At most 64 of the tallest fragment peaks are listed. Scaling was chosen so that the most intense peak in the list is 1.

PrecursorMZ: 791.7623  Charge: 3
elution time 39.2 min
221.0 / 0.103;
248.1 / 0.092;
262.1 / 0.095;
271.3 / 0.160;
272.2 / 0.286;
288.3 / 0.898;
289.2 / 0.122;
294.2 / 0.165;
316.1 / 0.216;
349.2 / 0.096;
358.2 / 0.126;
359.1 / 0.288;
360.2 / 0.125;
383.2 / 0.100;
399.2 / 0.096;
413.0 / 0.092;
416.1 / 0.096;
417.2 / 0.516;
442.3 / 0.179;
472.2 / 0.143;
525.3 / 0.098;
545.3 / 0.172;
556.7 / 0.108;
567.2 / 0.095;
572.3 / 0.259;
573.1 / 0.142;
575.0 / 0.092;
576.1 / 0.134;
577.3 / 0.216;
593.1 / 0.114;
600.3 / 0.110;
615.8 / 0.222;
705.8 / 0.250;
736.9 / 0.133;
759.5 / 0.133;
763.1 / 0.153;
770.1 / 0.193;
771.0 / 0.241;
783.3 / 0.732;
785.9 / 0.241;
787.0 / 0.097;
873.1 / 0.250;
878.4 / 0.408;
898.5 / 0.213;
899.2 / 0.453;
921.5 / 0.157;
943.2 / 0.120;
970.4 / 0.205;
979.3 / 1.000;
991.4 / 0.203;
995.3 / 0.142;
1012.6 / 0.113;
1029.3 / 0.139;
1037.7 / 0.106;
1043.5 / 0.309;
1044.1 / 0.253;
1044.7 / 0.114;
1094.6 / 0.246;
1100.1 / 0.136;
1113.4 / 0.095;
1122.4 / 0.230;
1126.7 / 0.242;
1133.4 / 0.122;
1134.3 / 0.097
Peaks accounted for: 288.3: y2, 399.2: y3-18, 417.2: y3, 567.2: y10(2+), 572.3: b10(2+), 577.3: b5, 615.8: y11(2+), 759.5: y6, 785.9: precursor-18(3+), 899.2: y16(2+), 921.5: b17(2+), 979.3: b18(2+), 1043.5: b19(2+), 1100.1: b20(2+), 1133.4: y10, 1134.3: y10 13C
Interpretation: ISGYRPTLVRPPYGGINDELR, fairly confident, 90%
Modified residues: none; Chemical formula: C106H169N31O31; Theoretical neutral mass: 2372.2601 Da; Matched intensity: 37%; Cleavages seen: 8 of 20; Protein match: Peptidoglycan-N-acetylmuramic acid deacetylase PdaC (pdaC, O34798); Protein's organism: Bacillus subtilis; Measured neutral mass: 2372.265 Da; Order not shown by the fragments: I1-R5, P6-R10, P12-G15, I16-N17

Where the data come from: The biological material was derived from Bacillus subtilis subsp. subtilis NCIB 3610 = ATCC 6051 = DSM 10. The sample: strain: NCIB 3610; material: pellicle biofilm cells; time: 32 h. Enzymatic digestion was performed using trypsin. Ion dissociation was performed by HCD. MS2 resolution: low (0.5 m/z tolerance).